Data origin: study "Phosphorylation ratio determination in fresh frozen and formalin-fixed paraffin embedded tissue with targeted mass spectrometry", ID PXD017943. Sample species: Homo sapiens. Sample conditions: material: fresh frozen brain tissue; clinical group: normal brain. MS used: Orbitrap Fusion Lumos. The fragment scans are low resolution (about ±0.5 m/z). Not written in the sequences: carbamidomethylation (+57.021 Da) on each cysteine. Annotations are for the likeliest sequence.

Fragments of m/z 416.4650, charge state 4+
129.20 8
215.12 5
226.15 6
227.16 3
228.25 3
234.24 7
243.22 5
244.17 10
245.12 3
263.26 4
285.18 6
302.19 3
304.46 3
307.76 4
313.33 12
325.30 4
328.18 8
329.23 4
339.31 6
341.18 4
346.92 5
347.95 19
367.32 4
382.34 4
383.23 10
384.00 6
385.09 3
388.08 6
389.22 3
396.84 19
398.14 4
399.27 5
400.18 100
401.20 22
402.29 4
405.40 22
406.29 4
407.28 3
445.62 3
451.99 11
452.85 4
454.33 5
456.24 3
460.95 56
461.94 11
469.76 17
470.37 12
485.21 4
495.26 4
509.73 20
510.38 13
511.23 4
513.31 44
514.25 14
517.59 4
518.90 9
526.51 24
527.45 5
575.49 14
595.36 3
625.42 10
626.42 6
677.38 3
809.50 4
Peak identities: 129.20 is a1+ or y1-H2O+, 226.15 is y2-H2O+, 244.17 is y2+, 285.18 is b3+, 313.33 is y5++, 347.95 is y6-H3PO4++, 383.23 is y3-NH3+ or b4-NH3+, 396.84 is y6++, 400.18 is b4+ or y3+, 405.40 is y7-H3PO4++, 469.76 is y8-H3PO4++, 470.37 is b9-H3PO4++, 495.26 is b5-H2O+, 509.73 is y8-H2O++, 513.31 is b5+, 514.25 is b5+ iso1, 518.90 is y8++ or b10-H3PO4++, 526.51 is y9-H3PO4++, 575.49 is y9++, 625.42 is y5+, 809.50 is y7-H3PO4+
Rank 1: RAGDLLEDS(ph)PKRPK selected as M+1
Confidence: very likely
Also possible: KKS(ph)GMQIALNDHLK [long shot]
The evidence is split between these peptides.
Theoretical neutral mass: 1660.8298 Da
Observed mass: 1661.831 Da (M+1 peak)